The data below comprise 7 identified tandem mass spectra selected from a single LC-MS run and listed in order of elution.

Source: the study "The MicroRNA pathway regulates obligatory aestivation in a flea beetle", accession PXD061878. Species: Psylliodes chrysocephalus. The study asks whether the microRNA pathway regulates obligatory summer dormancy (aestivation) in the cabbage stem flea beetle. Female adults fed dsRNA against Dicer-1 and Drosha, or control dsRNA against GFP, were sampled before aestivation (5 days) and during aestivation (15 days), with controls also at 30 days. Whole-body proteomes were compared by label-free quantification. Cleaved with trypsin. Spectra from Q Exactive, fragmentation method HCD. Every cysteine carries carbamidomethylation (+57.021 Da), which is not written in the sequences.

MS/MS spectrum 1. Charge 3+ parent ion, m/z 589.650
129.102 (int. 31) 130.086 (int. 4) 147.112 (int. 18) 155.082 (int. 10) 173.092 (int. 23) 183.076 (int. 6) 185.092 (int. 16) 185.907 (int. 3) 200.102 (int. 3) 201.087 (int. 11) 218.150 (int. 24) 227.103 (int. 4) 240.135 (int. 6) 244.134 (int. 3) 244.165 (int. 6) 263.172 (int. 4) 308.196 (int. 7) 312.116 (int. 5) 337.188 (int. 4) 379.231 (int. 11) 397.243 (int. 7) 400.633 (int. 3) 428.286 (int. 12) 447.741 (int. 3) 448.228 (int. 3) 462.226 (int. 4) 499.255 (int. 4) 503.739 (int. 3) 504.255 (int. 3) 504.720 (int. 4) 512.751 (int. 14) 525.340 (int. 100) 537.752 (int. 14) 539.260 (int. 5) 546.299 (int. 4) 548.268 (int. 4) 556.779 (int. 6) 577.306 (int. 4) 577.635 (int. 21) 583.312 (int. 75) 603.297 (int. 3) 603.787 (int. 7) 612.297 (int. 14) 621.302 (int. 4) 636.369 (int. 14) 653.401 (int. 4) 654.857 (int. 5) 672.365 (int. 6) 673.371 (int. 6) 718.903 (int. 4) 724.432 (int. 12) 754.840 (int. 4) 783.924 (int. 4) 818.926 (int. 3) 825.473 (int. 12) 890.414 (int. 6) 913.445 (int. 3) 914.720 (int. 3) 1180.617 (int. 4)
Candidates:
#1 EAEKKPEETAQPPIAK at M+1	99%
Chemical formula: C77H128N20O27
Matched peaks: y1 = 147.112; y2 = 218.150; y4 = 428.286; y5 = 525.340; y5^2 = 263.172; y6 = 653.401; y7 = 724.432; y8 = 825.473; y11 = 1180.617; y12^2 = 654.857; y13^2 = 718.903; y15^3 = 546.299; b2 = 201.087; b11^2 = 621.302; y1-18 = 129.102; y1-17 = 130.086; y6-17 = 636.369; b2-18 = 183.076; b3-18 = 312.116; b8-18^2 = 462.226; b9-18^2 = 512.751; b10-18^2 = 548.268; b11-18^2 = 612.297; a2 = 173.092; prec-18^3 = 583.312; int. AQ = 200.102; int. PE = 227.103; int. PPI = 308.196; int. PPIA = 379.231

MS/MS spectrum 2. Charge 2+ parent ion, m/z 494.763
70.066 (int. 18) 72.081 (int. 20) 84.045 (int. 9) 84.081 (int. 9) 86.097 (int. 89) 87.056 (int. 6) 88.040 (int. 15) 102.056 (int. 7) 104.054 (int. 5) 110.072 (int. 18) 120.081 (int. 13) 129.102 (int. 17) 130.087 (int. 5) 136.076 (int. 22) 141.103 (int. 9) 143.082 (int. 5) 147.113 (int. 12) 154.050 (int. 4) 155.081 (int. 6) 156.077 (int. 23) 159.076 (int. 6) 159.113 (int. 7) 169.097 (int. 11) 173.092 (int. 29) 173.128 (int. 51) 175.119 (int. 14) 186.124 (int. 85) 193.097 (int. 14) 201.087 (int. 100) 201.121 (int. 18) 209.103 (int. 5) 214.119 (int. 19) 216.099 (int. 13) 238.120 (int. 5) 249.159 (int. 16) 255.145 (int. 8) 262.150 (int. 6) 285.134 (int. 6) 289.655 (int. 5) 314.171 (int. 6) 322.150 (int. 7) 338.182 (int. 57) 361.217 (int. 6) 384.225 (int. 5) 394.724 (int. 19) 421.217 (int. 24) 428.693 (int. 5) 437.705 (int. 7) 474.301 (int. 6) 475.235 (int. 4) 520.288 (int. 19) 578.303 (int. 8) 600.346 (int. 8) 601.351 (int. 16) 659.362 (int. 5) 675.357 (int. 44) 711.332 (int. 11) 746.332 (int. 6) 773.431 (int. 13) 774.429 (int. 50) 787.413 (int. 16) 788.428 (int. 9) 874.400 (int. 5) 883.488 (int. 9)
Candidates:
#1 AELPSHVVH	95%
Chemical formula: C44H69N13O13
Matched peaks: y1 = 156.077; y2 = 255.145; y5 = 578.303; y5^2 = 289.655; y6 = 675.357; y6^2 = 338.182; y7^2 = 394.724; b2 = 201.087; b3 = 314.171; a2 = 173.092; int. PSH = 322.150; int. PSHV = 421.217; int. PSHVV = 520.288; immonium P = 70.066; immonium V = 72.081; immonium E-18 = 84.045; immonium L/I = 86.097; immonium E = 102.056; immonium H = 110.072

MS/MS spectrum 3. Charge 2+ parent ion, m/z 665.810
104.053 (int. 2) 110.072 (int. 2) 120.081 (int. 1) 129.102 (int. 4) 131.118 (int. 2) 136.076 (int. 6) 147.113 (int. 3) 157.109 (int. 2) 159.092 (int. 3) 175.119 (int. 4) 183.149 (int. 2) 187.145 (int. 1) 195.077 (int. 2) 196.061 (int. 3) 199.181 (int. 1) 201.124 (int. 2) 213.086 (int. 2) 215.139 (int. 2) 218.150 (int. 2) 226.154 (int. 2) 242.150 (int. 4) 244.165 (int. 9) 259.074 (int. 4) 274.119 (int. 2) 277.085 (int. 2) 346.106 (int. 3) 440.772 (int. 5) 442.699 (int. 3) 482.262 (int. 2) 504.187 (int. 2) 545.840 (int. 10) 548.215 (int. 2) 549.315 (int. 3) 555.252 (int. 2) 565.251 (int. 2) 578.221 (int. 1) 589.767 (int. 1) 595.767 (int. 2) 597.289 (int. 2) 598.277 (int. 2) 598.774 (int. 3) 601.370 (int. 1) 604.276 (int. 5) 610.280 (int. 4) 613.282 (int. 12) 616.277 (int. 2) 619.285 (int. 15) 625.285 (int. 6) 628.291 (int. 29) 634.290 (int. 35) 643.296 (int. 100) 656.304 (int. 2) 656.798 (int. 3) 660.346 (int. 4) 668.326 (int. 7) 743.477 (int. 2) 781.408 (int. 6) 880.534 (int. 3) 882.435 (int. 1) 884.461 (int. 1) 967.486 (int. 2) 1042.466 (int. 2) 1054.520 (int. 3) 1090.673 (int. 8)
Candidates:
#1 EM[Oxidation]SWLADTYAK	90%
Chemical formula: C59H87N13O20S
Matched peaks: y1 = 147.113; y2 = 218.150; y4 = 482.262; y5 = 597.289; y6 = 668.326; y7 = 781.408; y8 = 967.486; y9 = 1054.520; b2 = 277.085; y1-18 = 129.102; y2-17 = 201.124; b2-64 = 213.086; b2-18 = 259.074; b3-18 = 346.106; prec-18^2 = 656.798; immonium M = 104.053; immonium Y = 136.076; immonium W = 159.092

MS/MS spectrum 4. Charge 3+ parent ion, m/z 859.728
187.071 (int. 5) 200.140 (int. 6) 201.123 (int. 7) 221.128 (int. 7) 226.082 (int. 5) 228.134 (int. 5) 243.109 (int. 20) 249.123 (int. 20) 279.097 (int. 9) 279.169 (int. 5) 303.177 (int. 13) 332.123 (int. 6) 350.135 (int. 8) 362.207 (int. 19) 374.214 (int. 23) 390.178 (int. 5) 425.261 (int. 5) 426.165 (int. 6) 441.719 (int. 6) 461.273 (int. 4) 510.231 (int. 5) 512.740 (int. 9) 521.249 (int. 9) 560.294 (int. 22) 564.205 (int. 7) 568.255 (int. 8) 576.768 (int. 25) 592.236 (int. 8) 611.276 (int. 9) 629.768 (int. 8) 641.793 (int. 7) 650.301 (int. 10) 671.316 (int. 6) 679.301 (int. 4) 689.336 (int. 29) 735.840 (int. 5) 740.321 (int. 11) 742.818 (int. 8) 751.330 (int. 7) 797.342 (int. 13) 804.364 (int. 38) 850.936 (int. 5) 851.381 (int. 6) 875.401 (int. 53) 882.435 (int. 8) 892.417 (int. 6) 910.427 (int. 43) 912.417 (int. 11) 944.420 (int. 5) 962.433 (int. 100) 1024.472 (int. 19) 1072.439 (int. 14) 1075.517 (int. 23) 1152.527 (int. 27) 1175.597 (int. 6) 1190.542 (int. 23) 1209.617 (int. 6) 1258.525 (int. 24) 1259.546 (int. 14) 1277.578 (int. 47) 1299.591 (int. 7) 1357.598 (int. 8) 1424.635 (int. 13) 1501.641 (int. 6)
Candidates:
#1 GEVSHTEGINQFSDLSADEWAQR at M+1	99%
Chemical formula: C109H162N32O41
Matched peaks: y2 = 303.177; y3 = 374.214; y4 = 560.294; y5 = 689.336; y6 = 804.364; y7 = 875.401; y8 = 962.433; y9 = 1075.517; y10 = 1190.542; y11 = 1277.578; y12 = 1424.635; b2 = 187.071; b5 = 510.231; b6 = 611.276; b7 = 740.321; b8 = 797.342; b9 = 910.427; b10 = 1024.472; b10^2 = 512.740; b11 = 1152.527; b11^2 = 576.768; b12 = 1299.591; b12^2 = 650.301; b14 = 1501.641; b14^2 = 751.330; b16^2 = 851.381; b18^2 = 944.420; b9-18 = 892.417; b11-17^2 = 568.255; b12-17^2 = 641.793; b14-17^2 = 742.818; a9 = 882.435; int. IN-28 = 200.140; int. LS = 201.123; int. IN = 228.134; int. NQ = 243.109; int. FSD-18 = 332.123; int. FSD = 350.135; int. NQF = 390.178

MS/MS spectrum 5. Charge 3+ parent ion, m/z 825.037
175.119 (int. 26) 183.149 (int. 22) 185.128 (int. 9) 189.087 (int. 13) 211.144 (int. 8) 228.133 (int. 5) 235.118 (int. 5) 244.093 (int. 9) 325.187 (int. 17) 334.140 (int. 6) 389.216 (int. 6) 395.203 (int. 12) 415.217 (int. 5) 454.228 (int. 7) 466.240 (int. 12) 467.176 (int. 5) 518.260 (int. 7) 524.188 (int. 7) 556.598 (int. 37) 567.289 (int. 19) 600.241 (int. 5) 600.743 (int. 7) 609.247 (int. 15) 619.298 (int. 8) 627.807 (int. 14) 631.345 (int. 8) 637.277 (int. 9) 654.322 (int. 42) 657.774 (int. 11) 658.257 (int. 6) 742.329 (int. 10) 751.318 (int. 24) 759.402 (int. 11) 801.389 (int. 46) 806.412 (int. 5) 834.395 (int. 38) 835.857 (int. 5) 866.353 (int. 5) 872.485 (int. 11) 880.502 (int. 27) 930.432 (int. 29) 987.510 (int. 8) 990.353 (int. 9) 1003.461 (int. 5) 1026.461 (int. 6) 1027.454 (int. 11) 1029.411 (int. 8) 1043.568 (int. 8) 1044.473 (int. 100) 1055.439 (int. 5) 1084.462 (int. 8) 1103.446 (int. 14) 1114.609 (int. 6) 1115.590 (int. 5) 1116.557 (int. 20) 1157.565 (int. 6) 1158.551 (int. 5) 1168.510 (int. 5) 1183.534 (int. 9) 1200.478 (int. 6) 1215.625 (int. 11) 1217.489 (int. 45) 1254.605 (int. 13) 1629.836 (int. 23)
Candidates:
#1 STYDPHCEINPLNEFSTAGYR at M+2	99%
Chemical formula: C107H155N29O37S
Matched peaks: y1 = 175.119; y3 = 395.203; y4 = 466.240; y5 = 567.289; y6 = 654.322; y7 = 801.389; y8 = 930.432; y9 = 1044.473; y10 = 1157.565; y11 = 1254.605; y11^2 = 627.807; b2 = 189.087; b4 = 467.176; b8 = 990.353; b9 = 1103.446; b10 = 1217.489; b10^2 = 609.247; b11^2 = 657.774; b14^2 = 835.857; y9-18 = 1026.461; y9-17 = 1027.454; y11-17^2 = 619.298; y20-18^2 = 1183.534; b3-18 = 334.140; b10-18^2 = 600.241; int. PL-28 = 183.149; int. PL = 211.144; int. IN = 228.133; int. PH = 235.118; int. NE = 244.093; int. INP = 325.187; int. EINP = 454.228; int. PHCE = 524.188; int. PHCEI = 637.277; int. PHCEIN = 751.318; b10-18^2 isotope = 600.743

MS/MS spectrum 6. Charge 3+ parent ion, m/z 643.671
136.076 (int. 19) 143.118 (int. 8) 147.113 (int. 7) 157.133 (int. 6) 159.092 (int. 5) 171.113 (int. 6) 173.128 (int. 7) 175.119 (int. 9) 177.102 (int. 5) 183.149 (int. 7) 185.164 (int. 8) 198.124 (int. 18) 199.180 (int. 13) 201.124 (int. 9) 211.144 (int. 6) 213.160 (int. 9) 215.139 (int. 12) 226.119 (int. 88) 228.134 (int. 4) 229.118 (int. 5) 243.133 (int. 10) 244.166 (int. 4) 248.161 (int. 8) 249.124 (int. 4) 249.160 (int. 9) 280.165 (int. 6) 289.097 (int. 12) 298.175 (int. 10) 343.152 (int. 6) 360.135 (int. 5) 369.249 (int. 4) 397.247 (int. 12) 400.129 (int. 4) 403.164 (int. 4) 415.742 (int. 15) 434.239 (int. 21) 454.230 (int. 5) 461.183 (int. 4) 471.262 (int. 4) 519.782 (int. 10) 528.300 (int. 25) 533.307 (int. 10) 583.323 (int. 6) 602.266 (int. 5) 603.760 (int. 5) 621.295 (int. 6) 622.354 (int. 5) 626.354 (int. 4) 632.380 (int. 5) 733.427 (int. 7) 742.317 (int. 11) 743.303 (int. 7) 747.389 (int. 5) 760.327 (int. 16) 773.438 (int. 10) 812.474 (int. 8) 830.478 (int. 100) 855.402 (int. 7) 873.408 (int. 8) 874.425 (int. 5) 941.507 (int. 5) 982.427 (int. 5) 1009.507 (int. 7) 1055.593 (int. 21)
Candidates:
#1 LECQATGIPQPTVVWTK at M+1	99%
Chemical formula: C86H138N22O26S
Matched peaks: y1 = 147.113; y2 = 248.161; y3 = 434.239; y4 = 533.307; y5 = 632.380; y6 = 733.427; y7 = 830.478; y7^2 = 415.742; y9 = 1055.593; y9^2 = 528.300; b2 = 243.133; b3 = 403.164; b5 = 602.266; b7 = 760.327; b8 = 873.408; y7-18 = 812.474; y8-17 = 941.507; y8-17^2 = 471.262; y9-17^2 = 519.782; b7-18 = 742.317; b7-17 = 743.303; b8-18 = 855.402; a2 = 215.139; int. GI-28 = 143.118; int. GI = 171.113; int. TV-28 = 173.128; int. IP-28 = 183.149; int. PQ-28 = 198.124; int. TV = 201.124; int. IP = 211.144; int. PQ = 226.119; int. PTV-18 = 280.165; int. CQ = 289.097; int. PTV = 298.175; int. CQA = 360.135; int. PTVV = 397.247; int. CQAT = 461.183; int. PTVVW = 583.323; int. PQPTVV = 622.354; immonium W = 159.092

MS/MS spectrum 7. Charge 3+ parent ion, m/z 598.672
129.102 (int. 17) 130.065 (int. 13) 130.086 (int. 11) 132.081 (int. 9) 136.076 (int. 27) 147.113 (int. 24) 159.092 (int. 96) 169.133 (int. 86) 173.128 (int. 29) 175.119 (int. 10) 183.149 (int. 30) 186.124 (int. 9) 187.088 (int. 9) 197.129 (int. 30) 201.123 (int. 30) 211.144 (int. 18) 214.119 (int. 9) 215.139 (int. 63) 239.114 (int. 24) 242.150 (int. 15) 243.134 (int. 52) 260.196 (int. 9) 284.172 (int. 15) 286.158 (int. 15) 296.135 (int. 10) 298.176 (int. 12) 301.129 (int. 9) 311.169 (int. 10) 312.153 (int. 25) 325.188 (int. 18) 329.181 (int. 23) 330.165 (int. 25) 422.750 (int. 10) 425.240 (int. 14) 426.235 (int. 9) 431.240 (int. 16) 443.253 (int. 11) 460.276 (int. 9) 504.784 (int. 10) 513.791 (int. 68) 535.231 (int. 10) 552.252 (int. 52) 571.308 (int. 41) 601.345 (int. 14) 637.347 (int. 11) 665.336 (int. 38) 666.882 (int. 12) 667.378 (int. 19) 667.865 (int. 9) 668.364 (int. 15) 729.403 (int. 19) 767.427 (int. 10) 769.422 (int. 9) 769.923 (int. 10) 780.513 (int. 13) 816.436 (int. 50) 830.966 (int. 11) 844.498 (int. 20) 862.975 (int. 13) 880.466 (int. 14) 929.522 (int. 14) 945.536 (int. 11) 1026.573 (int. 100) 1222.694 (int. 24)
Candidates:
#1 LESLQPVPLSGAGIFHK at M+1	99%
Chemical formula: C83H133N21O23
Matched peaks: y1 = 147.113; y2 = 284.172; y3 = 431.240; y5 = 601.345; y7 = 729.403; y8 = 816.436; y9 = 929.522; y10 = 1026.573; y10^2 = 513.791; y12 = 1222.694; b2 = 243.134; b3 = 330.165; b4 = 443.253; b5 = 571.308; b6 = 668.364; b7 = 767.427; y1-18 = 129.102; y1-17 = 130.086; y10-18^2 = 504.784; b3-18 = 312.153; b4-18 = 425.240; a2 = 215.139; int. PV-28 = 169.133; int. SL-28 = 173.128; int. PL-28 = 183.149; int. PV = 197.129; int. SL = 201.123; int. PL = 211.144; int. LQ = 242.150; int. PLS = 298.176; int. SLQ-18 = 311.169; int. QPV = 325.188; int. SLQ = 329.181; int. SLQP = 426.235